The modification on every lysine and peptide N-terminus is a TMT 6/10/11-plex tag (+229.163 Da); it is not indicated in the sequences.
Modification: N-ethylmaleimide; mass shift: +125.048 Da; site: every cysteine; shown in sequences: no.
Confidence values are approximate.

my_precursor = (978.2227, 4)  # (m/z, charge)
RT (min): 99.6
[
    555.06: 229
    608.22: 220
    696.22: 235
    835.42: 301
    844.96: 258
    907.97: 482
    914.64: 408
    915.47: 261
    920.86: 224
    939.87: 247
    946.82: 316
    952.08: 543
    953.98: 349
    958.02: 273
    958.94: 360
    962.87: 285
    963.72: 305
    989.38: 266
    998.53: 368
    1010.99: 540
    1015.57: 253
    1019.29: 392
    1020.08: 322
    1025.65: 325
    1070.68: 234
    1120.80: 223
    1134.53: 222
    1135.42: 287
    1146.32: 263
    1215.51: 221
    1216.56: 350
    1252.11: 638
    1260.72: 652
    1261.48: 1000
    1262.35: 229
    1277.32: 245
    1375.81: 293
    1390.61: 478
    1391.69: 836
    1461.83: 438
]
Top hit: MLFSPEEVDLPQEQPLPDQQGSPEPGEESLSDR
Estimated confidence: uncertain, 60%
Alternatives: another sequence or form - uncertain, 40%
Measured neutral mass: 3908.862 Da
Peak assignments: 835.42 = y7, 989.38 = y9, 1215.51 = y11, 608.22 = y11 2+, 914.64 = y17 2+, 1019.29 = y19 2+, 1260.72 = y23 2+, 1390.61 = b10, 1134.53 = a8

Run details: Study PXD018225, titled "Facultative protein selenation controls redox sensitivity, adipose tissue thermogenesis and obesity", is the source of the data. The sample was obtained from Mus musculus. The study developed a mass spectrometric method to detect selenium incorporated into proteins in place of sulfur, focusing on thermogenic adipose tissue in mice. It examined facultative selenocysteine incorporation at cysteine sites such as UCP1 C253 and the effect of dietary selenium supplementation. The proteins had been digested by trypsin. Spectra were recorded on LTQ Orbitrap Velos using CID fragmentation. Fragment masses are of low resolution, good to about 0.5 m/z.